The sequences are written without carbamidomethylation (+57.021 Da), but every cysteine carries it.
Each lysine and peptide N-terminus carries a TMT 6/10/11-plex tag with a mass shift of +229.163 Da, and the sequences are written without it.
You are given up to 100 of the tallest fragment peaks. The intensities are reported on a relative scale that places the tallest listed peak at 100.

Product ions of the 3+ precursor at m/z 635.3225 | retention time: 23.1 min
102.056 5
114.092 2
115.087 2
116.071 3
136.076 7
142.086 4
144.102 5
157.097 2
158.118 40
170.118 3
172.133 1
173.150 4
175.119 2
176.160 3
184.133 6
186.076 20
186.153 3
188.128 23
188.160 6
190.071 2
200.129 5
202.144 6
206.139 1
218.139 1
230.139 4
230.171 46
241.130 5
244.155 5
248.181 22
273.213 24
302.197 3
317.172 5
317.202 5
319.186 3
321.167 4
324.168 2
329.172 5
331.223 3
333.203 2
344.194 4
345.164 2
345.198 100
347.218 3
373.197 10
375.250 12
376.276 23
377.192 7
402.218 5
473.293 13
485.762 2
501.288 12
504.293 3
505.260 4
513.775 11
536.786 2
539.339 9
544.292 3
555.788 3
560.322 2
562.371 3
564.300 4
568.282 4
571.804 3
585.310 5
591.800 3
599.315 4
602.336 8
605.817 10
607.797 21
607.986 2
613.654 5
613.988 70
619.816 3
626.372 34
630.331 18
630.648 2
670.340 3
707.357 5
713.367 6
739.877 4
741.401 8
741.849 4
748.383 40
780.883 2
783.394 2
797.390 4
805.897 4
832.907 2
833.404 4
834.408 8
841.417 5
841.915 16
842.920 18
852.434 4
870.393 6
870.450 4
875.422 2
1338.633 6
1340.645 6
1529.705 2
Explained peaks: 376.276 y1+ | 539.339 y2+ | 626.372 y3+ | 741.401 y4+ | 870.450 y5+ | 513.775 y6++ | 564.300 y7++ | 345.198 b1+ | 402.218 b2+ | 501.288 b3+ | 630.331 b4+ | 852.434 y5-H2O+ | 505.260 y6-NH3++ | 555.788 y7-NH3++ | 713.367 b5-CH4SO+ | 317.202 a1+ | 473.293 a3+ | 602.336 a4+ | 613.988 p-CH4SO+++ | 102.056 imm. E | 136.076 imm. Y | 230.171 whole tag
Best hit: DGVEM[Oxidation]TREDSYK, 99%
Mods: oxidation on M5
Precursor error: +3.0 ppm
Explained intensity: 45%
Bond coverage: 11 of 11
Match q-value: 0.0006
Species: Mus musculus
Neutral mass: 1902.946 Da
Order not shown by the fragments: none

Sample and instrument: Sample from Mus musculus. Digest: trypsin. Peptides were fragmented with HCD and the spectra were recorded on Q Exactive.